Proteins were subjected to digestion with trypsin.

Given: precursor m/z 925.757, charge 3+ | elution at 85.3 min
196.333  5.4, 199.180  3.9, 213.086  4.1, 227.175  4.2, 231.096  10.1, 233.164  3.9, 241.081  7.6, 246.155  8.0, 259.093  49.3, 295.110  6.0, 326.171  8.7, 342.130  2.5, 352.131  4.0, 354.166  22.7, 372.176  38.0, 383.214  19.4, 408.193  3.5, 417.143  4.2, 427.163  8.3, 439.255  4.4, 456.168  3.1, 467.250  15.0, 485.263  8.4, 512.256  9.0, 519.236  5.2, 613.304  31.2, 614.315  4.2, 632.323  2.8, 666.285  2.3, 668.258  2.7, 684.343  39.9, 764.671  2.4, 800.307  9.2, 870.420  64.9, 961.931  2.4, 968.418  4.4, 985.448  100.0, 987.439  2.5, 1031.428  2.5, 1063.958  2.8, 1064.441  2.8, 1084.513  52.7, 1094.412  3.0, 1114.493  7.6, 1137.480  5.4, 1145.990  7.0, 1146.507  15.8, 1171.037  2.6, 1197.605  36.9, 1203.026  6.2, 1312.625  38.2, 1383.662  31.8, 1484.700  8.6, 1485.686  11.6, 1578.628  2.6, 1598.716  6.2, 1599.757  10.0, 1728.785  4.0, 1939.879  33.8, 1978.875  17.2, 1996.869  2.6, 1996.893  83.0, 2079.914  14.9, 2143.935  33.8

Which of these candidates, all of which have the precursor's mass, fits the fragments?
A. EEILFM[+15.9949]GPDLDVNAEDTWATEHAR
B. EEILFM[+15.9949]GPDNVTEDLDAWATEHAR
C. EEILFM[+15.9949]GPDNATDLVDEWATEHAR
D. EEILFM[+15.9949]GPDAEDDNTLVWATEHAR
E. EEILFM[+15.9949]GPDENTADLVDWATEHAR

E, namely EEILFM[+15.9949]GPDENTADLVDWATEHAR. For the b and y ions, the match counts are 14 for A, 14 for B, 15 for C, 14 for D and 20 for E.

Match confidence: very high
Labelled peaks: 199.180 [int(IL-CO)] | 213.086 [int(PD)] | 227.175 [int(IL)] | 231.096 [a2] | 241.081 [b2-H2O] | 246.155 [y2] | 259.093 [b2] | 295.110 [int(FM[+15.9949])] | 342.130 [int(PDE)] | 352.131 [int(FM[+15.9949]G)] | 354.166 [b3-H2O] | 372.176 [b3] | 383.214 [y3] | 408.193 [int(LFM[+15.9949])] | 417.143 [int(M[+15.9949]GPD)] | 456.168 [int(PDEN)] | 467.250 [b4-H2O] | 485.263 [b4] | 512.256 [y4] | 613.304 [y5] | 614.315 [b5-H2O] | 632.323 [b5] | 684.343 [y6] | 870.420 [y7] | 961.931 [y17-NH3^2] | 968.418 [y8-NH3] | 985.448 [y8] | 1063.958 [y19-NH3^2] | 1084.513 [y9] | 1137.480 [y20-NH3^2] | 1145.990 [y20^2] | 1197.605 [y10] | 1312.625 [y11] | 1383.662 [y12] | 1484.700 [y13] | 1939.879 [y17] | 1978.875 [y18-H2O] | 1996.893 [y18] | 2143.935 [y19]